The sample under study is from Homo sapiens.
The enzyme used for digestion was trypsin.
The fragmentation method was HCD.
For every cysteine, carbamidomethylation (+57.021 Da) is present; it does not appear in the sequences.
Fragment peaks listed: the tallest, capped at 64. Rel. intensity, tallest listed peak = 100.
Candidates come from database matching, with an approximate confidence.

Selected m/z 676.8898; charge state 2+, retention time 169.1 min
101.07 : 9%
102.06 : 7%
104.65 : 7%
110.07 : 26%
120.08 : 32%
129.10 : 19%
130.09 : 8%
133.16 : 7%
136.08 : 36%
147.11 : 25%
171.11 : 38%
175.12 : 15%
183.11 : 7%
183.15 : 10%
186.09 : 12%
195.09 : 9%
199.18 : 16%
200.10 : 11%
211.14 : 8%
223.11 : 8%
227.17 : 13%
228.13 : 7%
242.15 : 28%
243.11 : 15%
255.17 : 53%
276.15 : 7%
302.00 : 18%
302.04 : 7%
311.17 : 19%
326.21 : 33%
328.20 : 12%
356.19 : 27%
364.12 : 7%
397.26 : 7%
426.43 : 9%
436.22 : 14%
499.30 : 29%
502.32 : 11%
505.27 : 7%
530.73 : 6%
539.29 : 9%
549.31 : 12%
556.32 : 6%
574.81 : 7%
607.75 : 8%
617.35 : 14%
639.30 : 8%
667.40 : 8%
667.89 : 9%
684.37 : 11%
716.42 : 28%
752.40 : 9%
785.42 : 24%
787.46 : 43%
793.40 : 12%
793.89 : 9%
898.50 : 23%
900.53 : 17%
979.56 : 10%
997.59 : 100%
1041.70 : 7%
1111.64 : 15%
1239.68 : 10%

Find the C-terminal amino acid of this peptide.
K, that is, lysine.

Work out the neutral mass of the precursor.
With 1.00728 as the proton mass, (m/z − 1.00728) × 2 = 1351.765 Da.

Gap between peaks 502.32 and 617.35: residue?
The observed gap, 115.03, agrees with the residue mass of aspartate (D), 115.03.

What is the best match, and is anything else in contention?
IGANPLAVDLLEK - 0.90

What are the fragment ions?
{"y(9)": 997.59, "y(7)": 787.46, "b(2)": 171.11, "y(9)²⁺": 499.30, "b(3)": 242.15, "y(6)": 716.42, "b(4)": 356.19, "y(1)": 147.11, "y(1)-H2O": 129.10, "y(8)": 900.53, "internal LL-CO": 199.18, "internal GAN": 243.11, "y(10)": 1111.64, "b(5)-NH3": 436.22, "y(5)": 617.35, "internal LL": 227.17, "a(4)": 328.20, "b(6)-NH3": 549.31, "internal AN": 186.09, "y(4)": 502.32, "internal PL-CO": 183.15, "y(12)": 1239.68, "precursor-H2O²⁺": 667.89, "internal PL": 211.14, "y(1)-NH3": 130.09, "imm E": 102.06, "y(2)": 276.15, "y(10)²⁺": 556.32}

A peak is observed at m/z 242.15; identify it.
mz=242.15; ion=b(3); description=the first 3 residues (IGA), charge 1+

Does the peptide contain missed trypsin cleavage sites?
Missed sites: 0.